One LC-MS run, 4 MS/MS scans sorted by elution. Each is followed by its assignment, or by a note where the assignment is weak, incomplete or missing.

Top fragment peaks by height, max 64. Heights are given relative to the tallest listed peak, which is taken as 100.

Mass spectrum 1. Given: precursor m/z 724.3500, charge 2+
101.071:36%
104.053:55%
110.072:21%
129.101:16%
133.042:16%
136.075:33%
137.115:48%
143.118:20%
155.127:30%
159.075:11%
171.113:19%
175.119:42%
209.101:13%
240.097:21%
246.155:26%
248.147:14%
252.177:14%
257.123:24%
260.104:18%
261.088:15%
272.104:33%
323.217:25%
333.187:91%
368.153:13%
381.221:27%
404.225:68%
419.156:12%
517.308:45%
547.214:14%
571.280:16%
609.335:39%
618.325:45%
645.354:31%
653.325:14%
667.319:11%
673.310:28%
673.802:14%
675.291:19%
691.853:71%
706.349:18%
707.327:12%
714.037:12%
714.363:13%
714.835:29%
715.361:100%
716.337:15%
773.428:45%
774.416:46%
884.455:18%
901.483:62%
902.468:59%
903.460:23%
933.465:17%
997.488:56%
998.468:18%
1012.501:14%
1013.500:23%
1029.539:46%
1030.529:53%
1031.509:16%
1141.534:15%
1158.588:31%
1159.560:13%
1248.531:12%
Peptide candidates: {"ASMQ[Deamidated]QQQQLASAR": "75%", "ASMQQ[Deamidated]QQQLASAR": "15%"}
Annotated peaks for the first candidate: y3 = 333.187 | y4 = 404.225 | y8 = 901.483 | imm. M = 104.053 | y9 = 1029.539 | y5 = 517.308 | y7 = 773.428 | y1 = 175.119 | imm. Q = 101.071 | b3-H2O = 272.104 | y10 = 1158.588 | y2 = 246.155 | y8-NH3 = 884.455 | y10-NH3++ = 571.280 | y9-NH3 = 1012.501 | b5 = 547.214 | b4 = 419.156 | b2 = 159.075

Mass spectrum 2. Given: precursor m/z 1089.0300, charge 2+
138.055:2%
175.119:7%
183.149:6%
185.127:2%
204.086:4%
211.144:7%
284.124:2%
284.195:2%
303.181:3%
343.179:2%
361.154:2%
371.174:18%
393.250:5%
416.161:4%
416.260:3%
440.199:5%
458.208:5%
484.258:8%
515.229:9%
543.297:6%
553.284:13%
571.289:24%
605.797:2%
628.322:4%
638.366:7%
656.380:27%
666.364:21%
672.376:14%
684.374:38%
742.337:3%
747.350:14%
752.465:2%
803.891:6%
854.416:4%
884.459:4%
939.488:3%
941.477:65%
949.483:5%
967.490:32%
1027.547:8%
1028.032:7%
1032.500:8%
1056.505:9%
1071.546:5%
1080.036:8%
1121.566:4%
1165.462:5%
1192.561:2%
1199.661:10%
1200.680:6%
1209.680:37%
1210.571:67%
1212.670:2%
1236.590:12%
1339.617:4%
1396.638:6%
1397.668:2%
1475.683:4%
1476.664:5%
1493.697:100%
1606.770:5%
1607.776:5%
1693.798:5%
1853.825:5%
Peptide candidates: {"LPLC[Carbamidomethyl]SLPGEPGN[Deamidated]GPDQQLQR": "90%"}
Annotated peaks: y14 = 1493.697 | y11 = 1210.571 | y8 = 941.477 | b6 = 684.374 | b9 = 967.490 | a6 = 656.380 | b5 = 571.289 | b6-H2O = 666.364 | int(PLC[Carbamidomethyl]) = 371.174 | y5 = 672.376 | y14++ = 747.350 | b5-H2O = 553.284 | b12 = 1236.590 | y9 = 1056.505 | precursor-H2O++ = 1080.036 | y19++ = 1032.500 | b4 = 484.258 | y1 = 175.119 | b2 = 211.144 | a5 = 543.297 | y13 = 1396.638 | y15++ = 803.891 | a2 = 183.149 | y15 13C = 1607.776 | int(PLC[Carbamidomethyl]S) = 458.208 | y17 = 1853.825 | y14-NH3 = 1476.664 | b9-H2O = 949.483 | y16 = 1693.798 | y15 = 1606.770 | y7 = 884.459 | b11 = 1121.566 | y12 = 1339.617 | y14-H2O = 1475.683 | y3 = 416.260 | a9 = 939.488 | y2 = 303.181 | int(LC[Carbamidomethyl]S) = 361.154 | y11++ = 605.797 | int(PGE) = 284.124 | y11-H2O = 1192.561

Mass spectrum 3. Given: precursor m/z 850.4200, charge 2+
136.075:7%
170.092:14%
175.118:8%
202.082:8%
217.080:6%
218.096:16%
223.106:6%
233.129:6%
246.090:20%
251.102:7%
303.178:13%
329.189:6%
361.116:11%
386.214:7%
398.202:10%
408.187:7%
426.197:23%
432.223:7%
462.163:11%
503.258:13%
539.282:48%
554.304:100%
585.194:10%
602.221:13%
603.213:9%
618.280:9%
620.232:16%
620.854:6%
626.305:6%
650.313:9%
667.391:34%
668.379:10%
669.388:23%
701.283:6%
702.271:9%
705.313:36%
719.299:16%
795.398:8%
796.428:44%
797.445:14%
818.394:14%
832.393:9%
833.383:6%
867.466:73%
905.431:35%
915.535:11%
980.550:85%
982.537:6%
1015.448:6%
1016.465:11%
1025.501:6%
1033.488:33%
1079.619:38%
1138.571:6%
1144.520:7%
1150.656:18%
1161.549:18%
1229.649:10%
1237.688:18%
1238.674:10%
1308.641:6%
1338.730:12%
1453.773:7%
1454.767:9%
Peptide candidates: {"NMDTSAVLAEIPAGPGR at M+1": "90%"}
Annotated peaks: y6 = 554.304 | y10 = 980.550 | y9 = 867.466 | y8 = 796.428 | y11 = 1079.619 | y7 = 667.391 | b2 = 246.090 | y13 = 1237.688 | y12 = 1150.656 | a2 = 218.096 | b6 = 620.232 | b7 = 719.299 | b6-H2O = 602.221 | y14 = 1338.730 | b4 = 462.163 | b3 = 361.116 | y15 13C = 1454.767 | b7-NH3 = 702.271 | b8 = 832.393 | y1 = 175.118 | y4 = 386.214 | y15 = 1453.773 | int(DT) = 217.080 | y3 = 329.189

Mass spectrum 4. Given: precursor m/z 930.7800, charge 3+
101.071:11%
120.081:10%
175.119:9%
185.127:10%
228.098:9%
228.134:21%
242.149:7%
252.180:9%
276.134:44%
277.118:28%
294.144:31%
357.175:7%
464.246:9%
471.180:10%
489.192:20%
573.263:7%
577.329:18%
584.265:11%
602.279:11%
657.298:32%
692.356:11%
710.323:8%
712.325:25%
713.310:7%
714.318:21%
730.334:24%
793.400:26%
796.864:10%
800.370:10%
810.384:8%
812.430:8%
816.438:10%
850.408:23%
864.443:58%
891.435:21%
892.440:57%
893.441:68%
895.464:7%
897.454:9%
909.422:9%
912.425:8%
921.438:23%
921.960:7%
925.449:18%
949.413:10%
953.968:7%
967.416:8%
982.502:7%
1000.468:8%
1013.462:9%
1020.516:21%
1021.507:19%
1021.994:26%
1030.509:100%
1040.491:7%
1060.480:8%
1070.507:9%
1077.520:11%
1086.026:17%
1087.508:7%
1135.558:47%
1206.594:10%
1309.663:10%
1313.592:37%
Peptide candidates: {"SGTQDIQPGPLFNNNADGVATDITSTR at M+1": "80%", "other": "20%"}
Annotated peaks: y20++ = 1030.509 | y8 = 864.443 | y11 = 1135.558 | y20-NH3++ = 1021.994 | y7 = 793.400 | b7-H2O = 712.325 | b7 = 730.334 | int(GVA) = 228.134 | b7-NH3 13C = 714.318 | b5 = 489.192 | y20-H2O++ = 1021.507 | y5 = 577.329 | y21-NH3++ = 1086.026 | b11-NH3 = 1077.520 | y6 = 692.356 | b6-H2O = 584.265 | imm. Q = 101.071 | b6 = 602.279 | y12 = 1206.594 | b5-H2O = 471.180 | imm. F = 120.081 | b3-H2O = 228.098 | y4 = 464.246 | y1 = 175.119 | int(IQ) = 242.149 | int(QDI) = 357.175 | b7-NH3 = 713.310

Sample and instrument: Species of origin: Homo sapiens. The sample was digested using trypsin. How were the ions fragmented? By HCD.